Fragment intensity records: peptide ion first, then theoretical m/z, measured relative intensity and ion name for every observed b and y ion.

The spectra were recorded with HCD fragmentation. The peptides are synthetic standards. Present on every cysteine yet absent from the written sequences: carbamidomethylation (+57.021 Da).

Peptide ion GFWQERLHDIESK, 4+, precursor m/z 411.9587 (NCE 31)
147.113	29	y1
205.097	21	b2
234.145	100	y2
363.187	18	y3
364.682	3	y6++
418.886	11	y10+++
476.271	21	y4
480.913	37	y11+++
499.275	11	y8++
563.796	47	y9++
591.298	26	y5
627.826	79	y10++
728.357	3	y6

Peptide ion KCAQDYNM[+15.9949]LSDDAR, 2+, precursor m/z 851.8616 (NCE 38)
175.119	18	y1
246.156	100	y2
289.133	15	b2
361.183	27	y3
476.210	5	y4
488.229	3	b4
563.242	16	y5
603.255	8	b5
676.326	15	y6
766.319	3	b6
823.361	2	y7
880.362	2	b7
937.404	5	y8
1100.468	3	y9
1215.495	6	y10
1414.590	3	y12

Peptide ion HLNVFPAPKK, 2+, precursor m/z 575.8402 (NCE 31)
147.113	48	y1
251.150	96	b2
275.208	5	y2
354.695	4	b6++
365.193	12	b3
372.261	67	y3
443.298	3	y4
464.262	27	b4
507.311	3	y9++
540.350	44	y5
611.330	41	b5
687.419	23	y6
779.420	55	b7
786.487	14	y7
900.530	100	y8
1013.614	47	y9

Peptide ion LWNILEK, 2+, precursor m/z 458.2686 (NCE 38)
147.113	59	y1
276.155	63	y2
300.171	32	b2
389.239	100	y3
414.214	58	b3
502.324	25	y4
527.298	7	b4
616.366	51	y5
802.446	26	y6